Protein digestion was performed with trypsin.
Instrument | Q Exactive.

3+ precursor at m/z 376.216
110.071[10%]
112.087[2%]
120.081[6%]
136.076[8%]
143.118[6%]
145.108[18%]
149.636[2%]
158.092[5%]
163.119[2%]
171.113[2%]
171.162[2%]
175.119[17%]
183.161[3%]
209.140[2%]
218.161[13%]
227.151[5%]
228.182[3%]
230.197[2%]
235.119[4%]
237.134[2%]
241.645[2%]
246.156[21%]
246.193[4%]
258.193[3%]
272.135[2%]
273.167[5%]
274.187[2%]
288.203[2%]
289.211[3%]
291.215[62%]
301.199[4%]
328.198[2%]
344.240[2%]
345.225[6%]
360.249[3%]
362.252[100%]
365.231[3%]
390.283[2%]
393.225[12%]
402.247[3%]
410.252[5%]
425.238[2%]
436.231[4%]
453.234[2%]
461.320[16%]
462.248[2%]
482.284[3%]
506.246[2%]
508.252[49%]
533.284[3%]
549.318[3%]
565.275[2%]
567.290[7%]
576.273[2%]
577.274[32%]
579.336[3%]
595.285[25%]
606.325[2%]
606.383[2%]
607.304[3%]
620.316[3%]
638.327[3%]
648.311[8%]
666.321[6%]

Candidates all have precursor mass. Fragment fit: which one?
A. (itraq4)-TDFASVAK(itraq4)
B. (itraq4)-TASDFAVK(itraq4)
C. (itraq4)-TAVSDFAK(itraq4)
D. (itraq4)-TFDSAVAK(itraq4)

D, i.e. (itraq4)-TFDSAVAK(itraq4). b and y ion matches: 6 for A, 5 for B, 3 for C and 8 for D.

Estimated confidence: 99%
Fragment assignments: 291.215 -> y1, 362.252 -> y2, 461.320 -> y3, 246.156 -> b1, 393.225 -> b2, 508.252 -> b3, 595.285 -> b4, 666.321 -> b5, 274.187 -> y1-NH3, 344.240 -> y2-H2O, 345.225 -> y2-NH3, 577.274 -> b4-H2O, 648.311 -> b5-H2O, 218.161 -> a1, 365.231 -> a2, 567.290 -> a4, 638.327 -> a5, 143.118 -> internal AV-CO, 171.113 -> internal AV, 120.081 -> F immonium, 145.108 -> cleaved tag